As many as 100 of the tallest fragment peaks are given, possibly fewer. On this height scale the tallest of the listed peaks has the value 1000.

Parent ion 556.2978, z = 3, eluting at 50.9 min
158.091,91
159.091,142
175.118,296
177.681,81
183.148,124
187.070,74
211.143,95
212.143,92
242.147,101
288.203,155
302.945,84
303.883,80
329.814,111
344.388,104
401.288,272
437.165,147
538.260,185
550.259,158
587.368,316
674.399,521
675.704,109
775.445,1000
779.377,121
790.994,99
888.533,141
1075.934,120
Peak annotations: {"y1-NH3": 158.091, "W immonium": 159.091, "y1": 175.118, "y2": 288.203, "y3": 401.288, "b4": 437.165, "y4": 587.368, "y5": 674.399, "y6": 775.445, "y7": 888.533}
Rank 1: SGYELQTLTSWLLR (99%)
Modified residues: none; Elemental formula: C76H119N19O23; Calculated mass: 1665.8726 Da; Cleavages seen: 8 of 13; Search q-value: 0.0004; Neutral mass: 1665.872 Da; Order not shown by the fragments: S1-E4, L5-T7

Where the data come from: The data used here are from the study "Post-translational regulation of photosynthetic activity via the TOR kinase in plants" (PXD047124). The sample comes from Nicotiana benthamiana. Sample conditions: material: leaf; treatment: biotin labelling; time: 2 h; extract: streptavidin enrichment of biotinylated proteins. The peptides come from proteins digested with trypsin. Run on Q Exactive, fragmented with HCD.